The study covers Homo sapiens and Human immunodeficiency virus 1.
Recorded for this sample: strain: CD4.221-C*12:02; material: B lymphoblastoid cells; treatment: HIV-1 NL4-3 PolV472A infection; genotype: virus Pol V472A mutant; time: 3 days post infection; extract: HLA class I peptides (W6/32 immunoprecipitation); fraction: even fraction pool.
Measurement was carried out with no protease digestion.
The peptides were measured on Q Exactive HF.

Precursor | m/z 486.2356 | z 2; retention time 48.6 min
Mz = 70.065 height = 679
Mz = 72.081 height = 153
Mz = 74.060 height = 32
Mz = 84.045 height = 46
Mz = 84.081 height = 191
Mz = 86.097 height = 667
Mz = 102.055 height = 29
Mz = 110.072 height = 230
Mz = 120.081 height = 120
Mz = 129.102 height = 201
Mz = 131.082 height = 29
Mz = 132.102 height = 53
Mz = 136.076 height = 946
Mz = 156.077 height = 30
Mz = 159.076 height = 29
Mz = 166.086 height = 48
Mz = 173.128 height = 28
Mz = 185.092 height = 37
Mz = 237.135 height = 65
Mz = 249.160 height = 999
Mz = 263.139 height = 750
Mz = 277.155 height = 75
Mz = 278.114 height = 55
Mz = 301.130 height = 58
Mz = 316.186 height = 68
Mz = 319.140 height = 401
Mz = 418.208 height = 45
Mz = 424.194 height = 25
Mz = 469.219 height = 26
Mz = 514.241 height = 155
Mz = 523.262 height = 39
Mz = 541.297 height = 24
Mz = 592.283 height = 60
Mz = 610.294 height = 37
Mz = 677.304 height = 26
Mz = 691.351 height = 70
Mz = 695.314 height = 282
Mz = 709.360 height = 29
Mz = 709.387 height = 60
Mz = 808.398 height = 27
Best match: YIGGYVHY [firm, 98%]
Modifications: none
Formula: C48H62N10O12
Precursor mass error: +1.8 ppm
Explained intensity: 69%
Backbone bonds with an ion: 4 of 7
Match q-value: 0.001
Protein: Transmembrane protein 101 (TMEM101, Q96IK0)
Taxon: Homo sapiens
Identified fragments: 249.160 is a(2); 136.076 is imm(Y); 263.139 is int(YV); 86.097 is imm(L/I); 319.140 is y(2); 695.314 is y(6); 110.072 is imm(H); 72.081 is imm(V); 277.155 is b(2); 237.135 is int(VH); 301.130 is y(2)-H2O; 278.114 is int(GGY); 418.208 is y(3); 808.398 is y(7)